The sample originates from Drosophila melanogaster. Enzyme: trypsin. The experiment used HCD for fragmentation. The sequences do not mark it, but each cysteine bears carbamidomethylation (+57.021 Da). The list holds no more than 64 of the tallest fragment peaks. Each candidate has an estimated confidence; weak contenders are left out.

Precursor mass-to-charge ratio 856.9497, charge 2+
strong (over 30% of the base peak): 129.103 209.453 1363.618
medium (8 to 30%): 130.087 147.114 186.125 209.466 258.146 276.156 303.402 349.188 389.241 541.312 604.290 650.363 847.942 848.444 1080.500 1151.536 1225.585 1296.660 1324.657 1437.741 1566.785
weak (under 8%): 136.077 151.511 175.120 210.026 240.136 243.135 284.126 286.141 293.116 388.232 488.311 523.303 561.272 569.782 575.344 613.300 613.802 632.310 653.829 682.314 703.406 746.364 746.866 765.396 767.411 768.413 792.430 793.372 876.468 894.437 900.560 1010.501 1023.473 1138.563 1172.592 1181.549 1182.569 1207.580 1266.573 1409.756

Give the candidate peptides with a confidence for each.
#1 EGVVRPENEQSVLEK	99%

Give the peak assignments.
129.103 -> y1-H2O; 1324.657 -> b12; 389.241 -> y3; 147.114 -> y1; 1437.741 -> b13; 258.146 -> a3; 276.156 -> y2; 848.444 -> p-NH3 2+; 604.290 -> b11-H2O 2+; 541.312 -> b5; 1225.585 -> b11; 1566.785 -> b14; 847.942 -> p-H2O 2+; 1296.660 -> a12; 130.087 -> y1-NH3; 1172.592 -> y10; 1409.756 -> y12-H2O; 1010.501 -> b9; 1207.580 -> b11-H2O; 613.802 -> b11 2+ isotope; 488.311 -> y4; 575.344 -> y5; 792.430 -> y14 2+; 653.829 -> b12-H2O 2+; 1138.563 -> b10; 561.272 -> b10-NH3 2+; 613.300 -> b11 2+; 286.141 -> b3; 523.303 -> b5-H2O; 767.411 -> b7; 703.406 -> y6; 569.782 -> b10 2+
Probably co-isolated: YGKPDAGEEDVYAAAR, 2+, precursor 856.40. Ions: 175.120 -> y1; 349.188 -> b3; 388.232 -> y4; 632.310 -> b6; 650.363 -> y6; 765.396 -> y7; 894.437 -> y8; 1080.500 -> y10; 1151.536 -> y11; 1266.573 -> y12; 1363.618 -> y13